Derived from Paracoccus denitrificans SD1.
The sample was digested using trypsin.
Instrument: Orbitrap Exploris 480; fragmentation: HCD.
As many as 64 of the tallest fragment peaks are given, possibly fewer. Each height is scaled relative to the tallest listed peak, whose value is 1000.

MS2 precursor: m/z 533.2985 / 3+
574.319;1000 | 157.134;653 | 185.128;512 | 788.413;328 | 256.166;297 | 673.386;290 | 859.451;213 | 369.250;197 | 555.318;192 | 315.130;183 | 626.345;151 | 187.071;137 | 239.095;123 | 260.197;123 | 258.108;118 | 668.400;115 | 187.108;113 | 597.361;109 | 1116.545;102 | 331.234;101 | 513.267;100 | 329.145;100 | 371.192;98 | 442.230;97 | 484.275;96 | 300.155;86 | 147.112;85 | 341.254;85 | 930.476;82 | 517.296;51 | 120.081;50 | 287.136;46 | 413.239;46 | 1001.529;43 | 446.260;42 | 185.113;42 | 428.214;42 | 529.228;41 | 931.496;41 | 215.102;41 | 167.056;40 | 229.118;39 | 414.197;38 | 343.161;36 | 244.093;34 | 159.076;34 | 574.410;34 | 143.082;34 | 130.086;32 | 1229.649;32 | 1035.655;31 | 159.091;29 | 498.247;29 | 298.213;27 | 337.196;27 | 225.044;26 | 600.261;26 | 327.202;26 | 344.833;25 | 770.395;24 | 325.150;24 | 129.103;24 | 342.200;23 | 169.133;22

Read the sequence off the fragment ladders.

Precursor: m/z 533.2985; charge: 3+; neutral mass: 1596.874 Da.

With water plus a proton (19.018) as the starting point, the y ladder from the C-terminus reads:
y1 147.112: +128.094 = K
y2 260.197: +113.085 = L/I
y3 331.234: +71.037 = A
y4 446.260: +115.026 = D
y5 517.296: +71.036 = A
y6 574.319: +57.023 = G
y7 673.386: +99.067 = V
y8 788.413: +115.027 = D
y9 859.451: +71.038 = A
y11 1001.529: +142.078 = a gap consistent with A + A
y12 1116.545: +115.016 = D
y13 1229.649: +113.104 = L/I
From the last y ion to the intact peptide (MH+): 368.23 = a gap of unknown composition

b fragments, read from the N-terminus, starting with one proton (1.007):
b2 185.128: +184.121 = maybe A + L/I; order not shown
b3 256.166: +71.038 = A
b4 369.250: +113.084 = L/I
b6 597.361: +228.111 = maybe D + L/I, or E + V, or M + P; order not shown
b7 668.400: +71.039 = A

Joining the ladders at b 668.400 and y 859.451: 71.04 = A

What the steps support is <184.121>ALLDAAADVGADALK; they leave the rest open. Read L as L or I.

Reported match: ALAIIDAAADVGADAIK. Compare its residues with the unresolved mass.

The gap of 184.121 is AL, calculated 184.121.
Peptide mass: 1596.872 Da (calculated).

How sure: 99%
Marked peaks: y1-H2O 129.10; y1-NH3 130.09; int AA 143.08; y1 147.11; a2 157.13; int DA-CO 159.08; b2 185.13; int DA 187.07; int DV-CO 187.11; int DV 215.10; int ID 229.12; int GAD 244.09; b3 256.17; int DAA 258.11; y2 260.20; int LAI 298.21; int IDA 300.16; int GADA 315.13; int DAAA 329.15; y3 331.23; y7^2+ 337.20; a4 341.25; int IID 342.20; int ADVG 343.16; b4 369.25; int IDAA 371.19; int AIID 413.24; y4 446.26; y5 517.30; y6 574.32; b6 597.36; b7 668.40; y7 673.39; y8-H2O 770.40; y8 788.41; y9 859.45; y11 1001.53; y12 1116.55; y13 1229.65